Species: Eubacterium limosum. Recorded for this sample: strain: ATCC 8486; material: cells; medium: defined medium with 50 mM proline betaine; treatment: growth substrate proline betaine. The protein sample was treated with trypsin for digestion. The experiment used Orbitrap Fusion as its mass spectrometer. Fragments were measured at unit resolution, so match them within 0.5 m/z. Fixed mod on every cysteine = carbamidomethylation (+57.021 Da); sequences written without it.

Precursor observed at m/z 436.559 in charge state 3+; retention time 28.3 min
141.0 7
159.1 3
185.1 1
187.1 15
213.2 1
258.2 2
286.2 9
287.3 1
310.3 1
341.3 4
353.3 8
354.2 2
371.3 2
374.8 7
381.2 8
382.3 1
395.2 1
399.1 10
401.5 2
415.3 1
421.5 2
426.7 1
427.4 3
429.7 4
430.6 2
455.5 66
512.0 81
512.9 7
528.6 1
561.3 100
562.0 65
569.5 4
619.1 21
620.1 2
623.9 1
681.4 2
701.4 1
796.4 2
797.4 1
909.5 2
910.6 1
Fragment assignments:
m/z 681.4: y5+
m/z 341.3: y5++
m/z 796.4: y6+
m/z 909.5: y7+
m/z 455.5: y7++
m/z 512.0: y8++
m/z 561.3: y9++
m/z 374.8: y9+++
m/z 619.1: y10++
m/z 187.1: b2+
m/z 286.2: b3+
m/z 381.2: b4-H2O+
m/z 159.1: a2+
m/z 371.3: a4+
m/z 399.1: b4+ or y6++
m/z 382.3: b4-H2O+ 13C
m/z 797.4: y6+ 13C
Candidate sequences:
* ADVIIDFSHYK 99%
Modified residues: none; Molecular formula: C61H90N14O18; Share of listed intensity explained: 73%; From protein: 4-hydroxy-tetrahydrodipicolinate reductase (dapB, A0AAC9QUP7); Position in protein: 56-66; Taxon: Eubacterium limosum; Precursor neutral mass: 1306.655 Da; Order not shown by the fragments: F7-K11